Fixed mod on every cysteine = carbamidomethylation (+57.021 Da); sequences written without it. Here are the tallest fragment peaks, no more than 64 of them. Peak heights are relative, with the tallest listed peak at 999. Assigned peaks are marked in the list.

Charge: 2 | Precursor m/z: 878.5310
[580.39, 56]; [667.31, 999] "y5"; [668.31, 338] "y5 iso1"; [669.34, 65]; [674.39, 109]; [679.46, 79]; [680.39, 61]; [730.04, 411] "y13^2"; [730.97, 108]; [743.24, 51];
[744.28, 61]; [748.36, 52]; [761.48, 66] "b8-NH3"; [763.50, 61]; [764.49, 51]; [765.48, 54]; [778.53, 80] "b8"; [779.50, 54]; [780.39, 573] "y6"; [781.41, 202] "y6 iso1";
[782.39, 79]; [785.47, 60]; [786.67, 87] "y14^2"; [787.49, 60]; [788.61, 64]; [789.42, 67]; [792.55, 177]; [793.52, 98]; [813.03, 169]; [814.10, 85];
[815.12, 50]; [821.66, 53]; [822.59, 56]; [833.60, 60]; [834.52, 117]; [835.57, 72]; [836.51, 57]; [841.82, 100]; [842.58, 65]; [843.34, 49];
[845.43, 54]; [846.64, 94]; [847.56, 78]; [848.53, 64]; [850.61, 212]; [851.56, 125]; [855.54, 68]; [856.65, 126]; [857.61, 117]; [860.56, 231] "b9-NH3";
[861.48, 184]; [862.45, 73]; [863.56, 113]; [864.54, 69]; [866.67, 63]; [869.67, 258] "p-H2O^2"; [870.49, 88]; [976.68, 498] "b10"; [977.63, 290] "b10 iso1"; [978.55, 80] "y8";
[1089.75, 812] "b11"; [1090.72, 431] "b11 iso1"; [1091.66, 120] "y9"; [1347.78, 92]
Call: LAIPAAKLVVLPYQM(+15.99)L (99%)
Modifications: oxidation on M15 | Chemical formula: C84H142N18O20S | Precursor mass error: +6.0 ppm | Intensity explained: 58% | Cleavages seen: 6 of 15 | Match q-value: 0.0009 | Precursor neutral mass: 1755.047 Da

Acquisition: Experimental condition: run type: standard; material: synthetic tryptic peptide pool. For these measurements the instrument was Orbitrap Fusion ETD and fragmentation was done by CID. Expect fragment mass errors of up to 0.5 m/z. These are synthetic peptides, not a digest.